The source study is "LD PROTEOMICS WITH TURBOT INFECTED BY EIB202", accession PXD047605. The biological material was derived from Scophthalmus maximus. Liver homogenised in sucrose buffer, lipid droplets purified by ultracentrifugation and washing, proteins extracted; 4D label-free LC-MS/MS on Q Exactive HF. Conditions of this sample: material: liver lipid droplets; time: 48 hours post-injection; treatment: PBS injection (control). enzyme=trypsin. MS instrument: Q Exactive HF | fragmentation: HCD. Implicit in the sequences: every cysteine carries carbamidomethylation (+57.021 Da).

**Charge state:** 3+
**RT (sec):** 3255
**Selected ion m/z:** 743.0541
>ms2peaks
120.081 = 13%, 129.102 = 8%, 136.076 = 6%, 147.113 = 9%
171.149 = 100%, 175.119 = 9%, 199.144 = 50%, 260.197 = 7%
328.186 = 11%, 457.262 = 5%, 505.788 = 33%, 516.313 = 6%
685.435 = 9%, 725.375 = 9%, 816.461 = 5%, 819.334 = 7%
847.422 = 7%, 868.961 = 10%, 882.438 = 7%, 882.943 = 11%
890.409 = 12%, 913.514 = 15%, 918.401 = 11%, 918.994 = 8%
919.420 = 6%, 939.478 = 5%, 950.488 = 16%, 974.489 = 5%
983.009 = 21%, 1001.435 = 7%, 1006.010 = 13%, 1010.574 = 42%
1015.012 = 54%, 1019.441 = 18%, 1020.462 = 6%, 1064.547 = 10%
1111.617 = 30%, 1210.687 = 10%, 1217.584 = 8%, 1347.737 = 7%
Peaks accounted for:
- a2, 171.149
- y18++, 1015.012
- b2, 199.144
- y10, 1010.574
- y10++, 505.788
- y11, 1111.617
- y18-CH4SO++, 983.009
- y17++, 950.488
- y9, 913.514
- y18-H2O++, 1006.010
- b3, 328.186
- y16++, 868.961
- y12, 1210.687
- y19++, 1064.547
- y1, 147.113
- b10, 1217.584
- y1-H2O, 129.102
- y2, 260.197
- y13, 1347.737
- imm(Y), 136.076
- y9++, 457.262
- y8, 816.461
Leading candidate: VVEYEM(+15.99)LHVTPPMGPSLAIK 0.99
Modified residues: oxidation on M6
Elemental formula: C101H163N23O29S2
Monoisotopic mass: 2226.1428 Da
Neutral mass: 2226.140 Da